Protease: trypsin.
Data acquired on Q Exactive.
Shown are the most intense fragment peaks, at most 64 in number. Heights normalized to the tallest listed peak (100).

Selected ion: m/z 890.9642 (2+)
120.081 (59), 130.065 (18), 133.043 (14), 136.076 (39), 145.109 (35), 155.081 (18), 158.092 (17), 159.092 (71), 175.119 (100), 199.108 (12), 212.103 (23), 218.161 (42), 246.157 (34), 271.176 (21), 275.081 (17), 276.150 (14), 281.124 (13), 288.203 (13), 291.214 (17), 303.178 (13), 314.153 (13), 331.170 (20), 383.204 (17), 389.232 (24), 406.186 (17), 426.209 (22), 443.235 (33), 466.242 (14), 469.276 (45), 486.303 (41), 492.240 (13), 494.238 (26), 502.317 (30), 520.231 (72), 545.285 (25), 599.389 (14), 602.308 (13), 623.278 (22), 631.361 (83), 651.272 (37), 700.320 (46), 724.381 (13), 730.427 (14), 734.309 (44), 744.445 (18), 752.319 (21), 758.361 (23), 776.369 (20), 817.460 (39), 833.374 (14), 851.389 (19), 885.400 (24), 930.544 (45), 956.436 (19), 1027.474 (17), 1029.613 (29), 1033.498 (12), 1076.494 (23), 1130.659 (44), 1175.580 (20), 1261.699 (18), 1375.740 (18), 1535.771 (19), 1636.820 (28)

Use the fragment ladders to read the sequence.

The precursor's neutral mass is 1779.914 Da, given m/z 890.9642 and charge 2+.

y series, C-terminal residue first, counted from water plus a proton (19.018):
y1 175.119: +156.101 = R
y2 288.203: +113.084 = L/I
y4 486.303: +198.100 = a gap (could be P + T, in either order)
y5 599.389: +113.086 = L/I
y6 730.427: +131.038 = M
y7 817.460: +87.033 = S
y8 930.544: +113.084 = L/I
y9 1029.613: +99.069 = V
y10 1130.659: +101.046 = T
y11 1261.699: +131.040 = M
y12 1375.740: +114.041 = N
y13 1535.771: +160.031 = C(+57.02)
What remains between the final y ion and the whole peptide (MH+)? 245.15 = T with the terminal +144.10

For the b series, read from the N-terminus and start from a proton (1.007):
b1 246.157: +245.150 = T with the terminal +144.10
b2 406.186: +160.029 = C(+57.02)
b3 520.231: +114.045 = N
b4 651.272: +131.041 = M
b5 752.319: +101.047 = T
b6 851.389: +99.070 = V

From these steps alone: (+144.10)-TC(+57.02)NMTVLSML<198.100>LR. Each L may be isoleucine.

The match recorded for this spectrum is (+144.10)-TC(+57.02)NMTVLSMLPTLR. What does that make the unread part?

198.100: PT, 198.100 by calculation
Total: 1779.917 Da calculated, 1779.914 Da from the precursor.

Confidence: 99%
Ion assignments:
* 175.119 = y1
* 288.203 = y2
* 486.303 = y4
* 599.389 = y5
* 730.427 = y6
* 817.460 = y7
* 930.544 = y8
* 1029.613 = y9
* 1130.659 = y10
* 1261.699 = y11
* 1375.740 = y12
* 1535.771 = y13
* 246.157 = b1
* 406.186 = b2
* 520.231 = b3
* 651.272 = b4
* 752.319 = b5
* 851.389 = b6
* 158.092 = y1-NH3
* 271.176 = y2-NH3
* 469.276 = y4-NH3
* 734.309 = b5-H2O
* 833.374 = b6-H2O
* 1033.498 = b8-H2O
* 218.161 = a1
* 492.240 = a3
* 623.278 = a4
* 199.108 = int(PT)
* 275.081 = int(C(+57.02)N)
* 443.235 = int(MLPT)
* 133.043 = immonium C(cam)
* 145.109 = cleaved tag